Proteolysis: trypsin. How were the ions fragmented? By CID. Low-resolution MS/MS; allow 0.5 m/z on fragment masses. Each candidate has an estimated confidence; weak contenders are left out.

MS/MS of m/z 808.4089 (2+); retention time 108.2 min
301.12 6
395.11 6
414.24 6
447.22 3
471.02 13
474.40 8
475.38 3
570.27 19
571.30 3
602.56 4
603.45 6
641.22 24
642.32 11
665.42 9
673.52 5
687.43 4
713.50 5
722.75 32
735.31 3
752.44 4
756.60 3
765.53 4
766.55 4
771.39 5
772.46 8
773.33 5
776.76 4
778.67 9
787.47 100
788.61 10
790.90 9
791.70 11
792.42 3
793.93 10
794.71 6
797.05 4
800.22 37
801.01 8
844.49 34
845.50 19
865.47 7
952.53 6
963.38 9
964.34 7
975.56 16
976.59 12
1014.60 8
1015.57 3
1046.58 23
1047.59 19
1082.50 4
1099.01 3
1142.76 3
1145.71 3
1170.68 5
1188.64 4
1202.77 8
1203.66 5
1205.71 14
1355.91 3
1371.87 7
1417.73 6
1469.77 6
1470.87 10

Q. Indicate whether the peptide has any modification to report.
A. Yes, it has carbamylation on the N-terminus.

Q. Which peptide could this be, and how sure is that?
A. (carb)-EAGLGVAMGNAQDIVK (0.90)

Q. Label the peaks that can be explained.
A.
ion	m/z
b3	301.12
b4	414.24
b5	471.02
y4	474.40
y4 M+1	475.38
b6	570.27
b6 M+1	571.30
y5	602.56
b7	641.22
b7 M+1	642.32
y6	673.52
y15++	722.75
b8	772.46
y7	787.47
y7 M+1	788.61
y8	844.49
y8 M+1	845.50
y9	975.56
y9 M+1	976.59
b11	1014.60
b11 M+1	1015.57
y10	1046.58
y10 M+1	1047.59
b12	1142.76
y11	1145.71
y12	1202.77
y12 M+1	1203.66
b15	1469.77

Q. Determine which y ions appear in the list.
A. y4, y5, y6, y7, y8, y9, y10, y11, y12 and y15.

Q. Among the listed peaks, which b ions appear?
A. b3, b4, b5, b6, b7, b8, b11, b12 and b15.